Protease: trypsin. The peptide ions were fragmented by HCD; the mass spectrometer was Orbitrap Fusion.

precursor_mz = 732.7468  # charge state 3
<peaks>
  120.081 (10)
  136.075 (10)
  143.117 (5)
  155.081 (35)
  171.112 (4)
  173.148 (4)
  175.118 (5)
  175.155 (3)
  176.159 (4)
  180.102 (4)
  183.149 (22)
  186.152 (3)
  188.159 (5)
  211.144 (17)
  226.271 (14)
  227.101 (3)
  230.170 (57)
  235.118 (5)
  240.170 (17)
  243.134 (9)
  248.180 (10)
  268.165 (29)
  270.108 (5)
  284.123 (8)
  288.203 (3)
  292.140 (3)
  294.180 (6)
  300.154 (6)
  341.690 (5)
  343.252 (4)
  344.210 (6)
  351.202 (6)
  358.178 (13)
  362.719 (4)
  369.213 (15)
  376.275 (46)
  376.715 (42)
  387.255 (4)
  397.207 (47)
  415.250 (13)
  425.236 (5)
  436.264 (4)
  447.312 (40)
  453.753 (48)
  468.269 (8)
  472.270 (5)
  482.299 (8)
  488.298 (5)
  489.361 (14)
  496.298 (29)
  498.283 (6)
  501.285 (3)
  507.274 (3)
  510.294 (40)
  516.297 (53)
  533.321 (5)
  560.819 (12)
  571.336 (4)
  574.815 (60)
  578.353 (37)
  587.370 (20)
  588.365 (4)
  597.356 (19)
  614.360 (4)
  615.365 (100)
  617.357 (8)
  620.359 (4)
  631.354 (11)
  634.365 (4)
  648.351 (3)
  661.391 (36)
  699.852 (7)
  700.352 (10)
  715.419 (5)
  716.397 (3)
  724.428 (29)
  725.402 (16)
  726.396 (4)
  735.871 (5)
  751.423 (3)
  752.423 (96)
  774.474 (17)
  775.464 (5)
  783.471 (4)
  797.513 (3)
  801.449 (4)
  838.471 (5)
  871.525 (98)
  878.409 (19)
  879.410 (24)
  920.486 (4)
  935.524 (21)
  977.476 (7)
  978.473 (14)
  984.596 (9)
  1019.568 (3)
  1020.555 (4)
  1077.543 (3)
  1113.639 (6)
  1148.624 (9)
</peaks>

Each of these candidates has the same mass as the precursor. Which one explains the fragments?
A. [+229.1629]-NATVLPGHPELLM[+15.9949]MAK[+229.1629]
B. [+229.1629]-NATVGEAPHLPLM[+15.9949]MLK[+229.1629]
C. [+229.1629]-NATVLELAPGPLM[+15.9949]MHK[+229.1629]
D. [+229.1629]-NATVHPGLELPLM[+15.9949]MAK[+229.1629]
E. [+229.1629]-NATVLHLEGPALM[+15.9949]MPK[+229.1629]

(D)
Count the b and y ions that match: 11 for A, 7 for B, 6 for C, 17 for D and 8 for E.

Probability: 98%
Annotation: internal GL-CO at 143.12, internal PG at 155.08, internal GL at 171.11, internal LP-CO at 183.15, internal LP at 211.14, cleaved tag at 230.17, internal HP at 235.12, internal LE at 243.13, internal PGL at 268.17, internal HPG at 292.14, internal GLE at 300.15, b1 at 344.21, internal PLM[+15.9949] at 358.18, y1 at 376.28, b5++ at 376.72, a2 at 387.26, internal PGLE at 397.21, b2 at 415.25, y6-CH4SO++ at 436.26, y2 at 447.31, b7++ at 453.75, y6++ at 468.27, a3 at 488.30, b3-H2O at 498.28, b8-H2O++ at 501.29, b8++ at 510.29, b3 at 516.30, b9++ at 574.82, y3 at 578.35, a4 at 587.37, b4-H2O at 597.36, b4 at 615.37, b10++ at 631.35, y4-CH4SO at 661.39, a5 at 724.43, b5 at 752.42, y5-CH4SO at 774.47, y5 at 838.47, y6-CH4SO at 871.53, y6 at 935.52, b9 at 1148.62